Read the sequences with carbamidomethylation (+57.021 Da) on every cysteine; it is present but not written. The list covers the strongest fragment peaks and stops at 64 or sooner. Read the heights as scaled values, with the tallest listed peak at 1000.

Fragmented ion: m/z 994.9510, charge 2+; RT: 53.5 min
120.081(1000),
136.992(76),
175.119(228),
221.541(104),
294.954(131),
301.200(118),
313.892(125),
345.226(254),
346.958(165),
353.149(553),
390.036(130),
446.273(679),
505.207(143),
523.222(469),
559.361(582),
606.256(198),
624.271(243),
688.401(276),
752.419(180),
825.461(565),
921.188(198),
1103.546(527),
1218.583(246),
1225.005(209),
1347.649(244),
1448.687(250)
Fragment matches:
y1+ +R	175.12
y3+ +GL	345.23
y4+ +T	446.27
y5+ +I	559.36
y6+ +E	688.40
y7+ +H	825.46
y9+ +YD	1103.55
y10+ +D	1218.58
y12+ +TE	1448.69
b2+ +[Acetyl]-YF	353.15
b4-H2O+	523.22
b5-H2O+	624.27
Imm-F	120.08
Proposed sequence: [Acetyl]-YFSTTEDYDHEITGLR
ID confidence: near certain
Molecular formula: C88H125N21O32
Calculated monoisotopic mass: 1987.8800 Da
Error: +3.8 ppm
Share of listed intensity explained: 74%
Backbone bonds with an ion: 10 of 15
From protein: Pancreatic adenocarcinoma up-regulated factor (ZG16B, Q96DA0)
Taxon: Homo sapiens
Neutral mass: 1987.887 Da
Order not shown by the fragments: Y1-F2, S3-T4, T5-E6, Y8-D9, G14-L15

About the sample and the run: The sample analysed here came from Homo sapiens. The digesting enzyme was trypsin. The method of fragmentation was HCD.